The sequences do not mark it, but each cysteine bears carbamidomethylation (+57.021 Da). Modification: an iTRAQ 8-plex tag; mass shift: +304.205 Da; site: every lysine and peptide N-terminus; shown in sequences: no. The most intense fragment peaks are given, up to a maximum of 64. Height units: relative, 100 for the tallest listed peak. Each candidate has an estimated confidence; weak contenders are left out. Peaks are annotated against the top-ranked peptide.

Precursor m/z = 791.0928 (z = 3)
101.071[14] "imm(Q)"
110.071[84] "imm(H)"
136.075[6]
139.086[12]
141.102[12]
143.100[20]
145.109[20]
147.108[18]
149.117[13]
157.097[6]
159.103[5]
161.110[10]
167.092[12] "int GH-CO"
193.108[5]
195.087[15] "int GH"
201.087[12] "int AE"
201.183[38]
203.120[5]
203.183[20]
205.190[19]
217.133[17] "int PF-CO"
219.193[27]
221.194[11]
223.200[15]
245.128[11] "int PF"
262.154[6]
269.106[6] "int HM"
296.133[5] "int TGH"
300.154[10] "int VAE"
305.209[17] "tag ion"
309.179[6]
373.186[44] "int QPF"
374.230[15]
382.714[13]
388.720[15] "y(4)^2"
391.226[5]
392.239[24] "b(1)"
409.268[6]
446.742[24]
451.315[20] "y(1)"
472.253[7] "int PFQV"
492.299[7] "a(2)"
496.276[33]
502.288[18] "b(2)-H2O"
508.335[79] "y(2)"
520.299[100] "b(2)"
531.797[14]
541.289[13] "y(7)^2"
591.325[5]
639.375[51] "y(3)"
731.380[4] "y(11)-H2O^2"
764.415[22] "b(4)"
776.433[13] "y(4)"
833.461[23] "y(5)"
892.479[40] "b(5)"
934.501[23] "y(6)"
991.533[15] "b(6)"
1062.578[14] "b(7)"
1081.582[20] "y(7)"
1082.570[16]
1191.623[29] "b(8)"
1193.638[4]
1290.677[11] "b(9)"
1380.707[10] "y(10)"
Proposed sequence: SQPFQVAEVFTGHMGK
Confidence: 0.99
PTMs: only the fixed ones; Chemical formula: C93[13C]14H167N27[15N]2O29S; Calculated mass: 2370.2616 Da; Error: -2.1 ppm; Explained intensity: 66%; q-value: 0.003; Order not fixed by the main ion series: P3-F4

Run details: The peptides result from digestion with trypsin. Spectra from Q Exactive.